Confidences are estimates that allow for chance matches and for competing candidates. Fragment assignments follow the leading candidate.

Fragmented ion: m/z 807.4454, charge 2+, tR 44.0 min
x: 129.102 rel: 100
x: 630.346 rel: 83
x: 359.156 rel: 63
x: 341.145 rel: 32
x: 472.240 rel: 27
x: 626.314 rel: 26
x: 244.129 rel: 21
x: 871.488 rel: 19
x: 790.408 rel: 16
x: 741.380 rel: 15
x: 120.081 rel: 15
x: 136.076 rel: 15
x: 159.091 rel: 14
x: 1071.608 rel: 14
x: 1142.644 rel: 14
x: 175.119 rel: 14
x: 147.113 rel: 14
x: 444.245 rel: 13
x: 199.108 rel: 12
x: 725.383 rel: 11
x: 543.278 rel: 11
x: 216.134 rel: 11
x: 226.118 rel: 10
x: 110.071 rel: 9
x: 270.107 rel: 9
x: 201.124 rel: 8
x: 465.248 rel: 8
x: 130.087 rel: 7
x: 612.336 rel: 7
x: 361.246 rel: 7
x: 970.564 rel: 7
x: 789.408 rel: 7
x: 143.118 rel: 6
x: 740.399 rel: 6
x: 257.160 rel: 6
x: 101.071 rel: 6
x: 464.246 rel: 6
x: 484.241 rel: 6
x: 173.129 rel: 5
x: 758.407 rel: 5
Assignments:
y1: 147.113
y3: 361.246
y6: 630.346
y7: 758.407
y8: 871.488
y9: 970.564
y10: 1071.608
y11: 1142.644
b2: 244.129
b3: 359.156
b4: 472.240
b5: 543.278
y1-NH3: 130.087
y6-H2O: 612.336
y7-H2O: 740.399
y7-NH3: 741.380
b2-H2O: 226.118
b3-H2O: 341.145
b6-H2O: 626.314
b7-H2O: 725.383
a1: 129.102
a2: 216.134
a4: 444.245
internal TV-CO: 173.129
internal TV: 201.124
internal PGD: 270.107
internal PGDTL: 484.241
imm Q: 101.071
Best candidate: [Carbamidomethyl]-VSDIATVLQPGDTLK
Confidence: 70%
Runners-up: anything else 30%

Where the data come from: Organism of origin: Arabidopsis thaliana. Conditions of this sample: material: 7-day-old seedling lysate. The digestion used trypsin. Data were collected on Q Exactive HF-X.